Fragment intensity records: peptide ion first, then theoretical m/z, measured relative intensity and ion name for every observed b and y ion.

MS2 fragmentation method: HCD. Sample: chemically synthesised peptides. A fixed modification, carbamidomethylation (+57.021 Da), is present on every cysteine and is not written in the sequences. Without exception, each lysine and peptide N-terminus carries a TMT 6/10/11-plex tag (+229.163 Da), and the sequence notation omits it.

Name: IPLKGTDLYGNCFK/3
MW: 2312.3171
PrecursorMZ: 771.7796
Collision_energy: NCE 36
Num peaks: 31
343.254 65 b1
376.276 20 y1
440.307 1 b2
455.828 5 b4^2+
484.339 2 b5^2+
509.255 1 y6^2+
523.344 12 y2
534.863 3 b6^2+
553.391 3 b3
592.376 65 b7^2+
648.918 13 b8^2+
683.375 12 y3
730.450 11 b9^2+
758.961 5 b10^2+
797.418 7 y4
815.982 5 b11^2+
854.439 29 y5
880.974 7 y11^2+
895.997 3 b12^2+
910.649 2 b4
937.516 3 y12^2+
969.532 3 b13^2+
986.042 100 y13^2+
1017.503 16 y6
1130.587 27 y7
1183.745 5 b7
1245.614 5 y8
1296.829 1 b8
1346.661 3 y9
1403.683 9 y10
1459.892 1 b9

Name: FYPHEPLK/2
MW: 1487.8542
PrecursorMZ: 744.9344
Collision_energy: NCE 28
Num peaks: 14
376.276 22 y1
377.239 51 b1
426.761 9 y5^2+
475.287 11 y6^2+
540.302 99 b2
556.819 14 y7^2+
586.413 100 y3
715.455 20 y4
774.414 17 b4
852.514 17 y5
903.456 53 b5
949.567 84 y6
1112.630 19 y7
1113.593 13 b7

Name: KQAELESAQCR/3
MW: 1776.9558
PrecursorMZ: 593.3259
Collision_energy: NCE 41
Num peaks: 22
175.119 80 y1
294.218 24 b1^2+
335.150 7 y2
358.247 34 b2^2+
393.766 23 b3^2+
458.287 100 b4^2+
514.829 48 b5^2+
534.245 11 y4
579.350 75 b6^2+
587.428 9 b1
621.277 55 y5
622.866 57 b7^2+
658.385 12 b8^2+
722.414 10 b9^2+
750.320 30 y6
802.429 19 b10^2+
863.404 43 y7
915.566 10 b4
992.447 19 y8
1063.484 27 y9
1157.693 7 b6
1191.542 25 y10

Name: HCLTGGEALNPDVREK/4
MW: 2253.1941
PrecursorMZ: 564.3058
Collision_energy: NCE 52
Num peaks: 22
184.118 15 b1^2+
264.134 18 b2^2+
320.676 2 b3^2+
331.213 2 y3^2+
367.229 100 b1
371.199 2 b4^2+
376.276 17 y1
380.748 40 y4^2+
399.710 4 b5^2+
428.221 3 b6^2+
438.261 1 y5^2+
486.787 5 y6^2+
505.318 15 y2
527.260 38 b2
528.261 8 b8^2+
543.809 2 y7^2+
640.344 6 b3
741.392 2 b4
760.488 8 y4
798.413 2 b5
855.434 2 b6
972.568 2 y6